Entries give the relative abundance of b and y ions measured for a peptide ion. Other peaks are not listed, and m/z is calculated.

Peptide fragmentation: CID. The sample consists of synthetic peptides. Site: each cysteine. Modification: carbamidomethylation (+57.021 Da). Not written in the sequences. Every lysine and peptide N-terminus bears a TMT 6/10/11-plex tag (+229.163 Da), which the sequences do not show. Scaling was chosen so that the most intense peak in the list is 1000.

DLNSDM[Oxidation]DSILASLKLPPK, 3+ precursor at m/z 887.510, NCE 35
1046.074 <1000> (b15(2+))
570.381 <780> (y3)
989.532 <530> (b14(2+))
376.276 <430> (y1)
774.383 <420> (b5)
813.042 <310> (y11(2+))
683.465 <270> (y4)
1001.587 <190> (y14(2+))
473.328 <170> (y2)
620.923 <140> (y7(2+))
944.073 <130> (y13(2+))
1036.445 <130> (b7)
870.555 <120> (y12(2+))
1040.723 <120> (y5)
572.324 <90> (b3)
656.442 <90> (y8(2+))
577.407 <80> (y6(2+))
712.984 <80> (y9(2+))
769.526 <70> (y10(2+))
345.197 <60> (b1)
520.865 <60> (y5(2+))
1094.600 <60> (b16(2+))
1158.666 <60> (y17(2+))
458.281 <50> (b2)
659.356 <50> (b4)
1102.124 <50> (y16(2+))
1240.839 <50> (y7)
1311.876 <40> (y8)
1420.683 <40> (b11)
921.419 <30> (b6)
1123.478 <30> (b8)
1143.127 <30> (b17(2+))
1153.807 <30> (y6)
1236.562 <30> (b9)
1349.646 <20> (b10)
1424.960 <20> (y9)
1620.799 <20> (b13)

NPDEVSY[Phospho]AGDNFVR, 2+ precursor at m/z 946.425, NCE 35
535.299 <1000> (y4)
556.293 <890> (b3)
1357.551 <670> (b10)
344.213 <530> (b1)
1548.637 <430> (y13)
685.335 <390> (b4)
784.404 <360> (b5)
1108.446 <260> (y9)
1336.557 <220> (y11)
1207.514 <190> (y10)
778.384 <150> (y7)
1451.584 <150> (y12)
871.436 <130> (b6)
1185.503 <120> (b8)
707.347 <110> (y6)
1717.731 <100> (b13)
1114.466 <90> (b7)
441.266 <80> (b2)
1021.414 <80> (y8)
650.326 <70> (y5)
774.822 <70> (y13(2+))
1471.594 <60> (b11)
1242.524 <50> (b9)
1618.662 <50> (b12)
421.256 <40> (y3)
274.187 <20> (y2)
668.782 <20> (y11(2+))
554.727 <10> (y9(2+))
604.261 <10> (y10(2+))
726.296 <10> (y12(2+))

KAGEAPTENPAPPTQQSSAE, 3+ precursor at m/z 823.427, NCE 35
762.925 <1000> (b11(2+))
944.432 <330> (y9)
678.880 <100> (b9(2+))
621.858 <80> (b8(2+))
974.531 <50> (b15(2+))
1038.560 <30> (b16(2+))
1112.522 <30> (y11)
910.501 <20> (b14(2+))
1226.565 <20> (y12)
458.287 <10> (b5(2+))
727.406 <10> (b10(2+))
811.451 <10> (b12(2+))
1082.076 <10> (b17(2+))
1113.667 <10> (b7)

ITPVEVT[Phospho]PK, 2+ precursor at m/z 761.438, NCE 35
473.328 <1000> (y2)
444.302 <90> (b2)
343.254 <70> (b1)
376.276 <60> (y1)
769.466 <50> (b5)
868.534 <50> (b6)
640.423 <40> (b4)
1078.575 <40> (y7)
1179.622 <30> (y8)
377.209 <20> (y4(2+))
541.355 <20> (b3)
654.343 <20> (y3)
981.522 <20> (y6)
1049.548 <20> (b7)
590.315 <10> (y8(2+))
753.411 <10> (y4)

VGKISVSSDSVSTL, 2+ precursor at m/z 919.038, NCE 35
666.400 <1000> (b9(2+))
759.451 <510> (b11(2+))
802.967 <440> (b12(2+))
709.916 <390> (b10(2+))
853.490 <170> (b13(2+))
1042.703 <70> (b6)
856.602 <60> (b4)
565.371 <50> (b7(2+))
743.518 <50> (b3)
1331.793 <40> (b9)
608.887 <30> (b8(2+))
795.373 <30> (y8)
943.634 <30> (b5)
1129.734 <30> (b7)
1508.837 <30> (y13)
329.239 <20> (b1)
1418.826 <20> (b10)
1517.894 <20> (b11)
1216.767 <10> (b8)

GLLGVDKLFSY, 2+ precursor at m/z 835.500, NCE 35
701.447 <1000> (b9(2+))
784.477 <900> (b6)
886.524 <860> (y5)
627.913 <710> (b8(2+))
571.371 <480> (b7(2+))
1157.640 <400> (y8)
744.963 <370> (b10(2+))
400.276 <290> (b2)
513.360 <290> (b3)
1001.551 <210> (y6)
1270.724 <200> (y9)
570.381 <170> (b4)
669.450 <170> (b5)
287.192 <110> (b1)
1100.619 <90> (y7)
1383.808 <40> (y10)
443.765 <20> (y5(2+))
1141.734 <20> (b7)
1254.819 <20> (b8)